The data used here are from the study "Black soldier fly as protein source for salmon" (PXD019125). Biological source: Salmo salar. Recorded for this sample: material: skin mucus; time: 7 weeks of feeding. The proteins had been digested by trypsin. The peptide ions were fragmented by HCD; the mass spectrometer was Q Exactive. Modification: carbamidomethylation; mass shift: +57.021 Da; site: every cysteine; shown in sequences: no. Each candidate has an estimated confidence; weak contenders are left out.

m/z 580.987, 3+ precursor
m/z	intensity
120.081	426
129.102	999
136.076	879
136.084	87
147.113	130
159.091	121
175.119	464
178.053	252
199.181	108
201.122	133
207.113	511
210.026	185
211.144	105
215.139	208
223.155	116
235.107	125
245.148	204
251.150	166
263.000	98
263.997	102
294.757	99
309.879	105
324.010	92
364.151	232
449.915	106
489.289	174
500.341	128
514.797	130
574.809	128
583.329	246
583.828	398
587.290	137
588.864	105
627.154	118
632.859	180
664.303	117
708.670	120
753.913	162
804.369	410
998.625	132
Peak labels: y1 +R at 175.119 | y4 +GTR at 489.289 | y4(2+) at 245.148 | y9(2+) at 514.797 | y10(2+) +H at 583.329 | y11(2+) +V at 632.859 | y13(2+) +EI at 753.913 | b2 +YA at 235.107 | b3 +E at 364.151 | y5-NH3 at 587.290 | y10-NH3(2+) at 574.809 | a2 at 207.113 | int. LP at 211.144 | int. LT at 215.139 | int. HL-CO at 223.155 | int. HL at 251.150 | Y immonium at 136.076
Top candidate: YAEIVHLTLPDGTRR (prob. 99%)
Modified residues: none
Molecular formula: C77H125N23O23